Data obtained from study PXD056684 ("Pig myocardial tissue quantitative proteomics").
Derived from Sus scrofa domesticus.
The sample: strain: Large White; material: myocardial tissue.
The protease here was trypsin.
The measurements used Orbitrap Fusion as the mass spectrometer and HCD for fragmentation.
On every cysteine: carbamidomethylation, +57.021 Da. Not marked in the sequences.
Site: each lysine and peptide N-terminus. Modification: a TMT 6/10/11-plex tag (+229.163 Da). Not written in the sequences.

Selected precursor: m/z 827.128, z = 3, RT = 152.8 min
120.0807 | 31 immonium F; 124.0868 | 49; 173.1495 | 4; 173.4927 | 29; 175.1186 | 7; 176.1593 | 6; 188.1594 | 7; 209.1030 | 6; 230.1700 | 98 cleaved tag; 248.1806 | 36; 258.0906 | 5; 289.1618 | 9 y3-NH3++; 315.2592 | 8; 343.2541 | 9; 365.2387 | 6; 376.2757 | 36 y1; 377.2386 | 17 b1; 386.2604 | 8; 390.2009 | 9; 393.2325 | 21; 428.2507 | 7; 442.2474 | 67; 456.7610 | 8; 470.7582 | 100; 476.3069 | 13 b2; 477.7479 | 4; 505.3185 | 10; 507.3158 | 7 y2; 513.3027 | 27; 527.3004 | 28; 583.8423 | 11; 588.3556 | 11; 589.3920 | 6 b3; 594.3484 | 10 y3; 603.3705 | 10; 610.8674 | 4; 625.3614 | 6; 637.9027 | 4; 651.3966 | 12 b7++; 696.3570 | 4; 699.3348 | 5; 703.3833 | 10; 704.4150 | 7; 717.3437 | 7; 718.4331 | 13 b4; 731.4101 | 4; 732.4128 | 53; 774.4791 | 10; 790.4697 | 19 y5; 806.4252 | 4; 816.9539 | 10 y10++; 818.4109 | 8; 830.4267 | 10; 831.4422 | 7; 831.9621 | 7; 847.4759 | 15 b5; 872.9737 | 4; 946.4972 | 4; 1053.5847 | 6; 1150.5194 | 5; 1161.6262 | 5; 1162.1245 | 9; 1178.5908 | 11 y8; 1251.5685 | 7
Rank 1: FVIEEPKPCMPVSMK
How sure: near certain, 99%
Formula: C104[13C]12H190N21[15N]3O28S3 | Calculated mass: 2478.3657 Da | Explained intensity: 31% | Cleavages seen: 10 of 14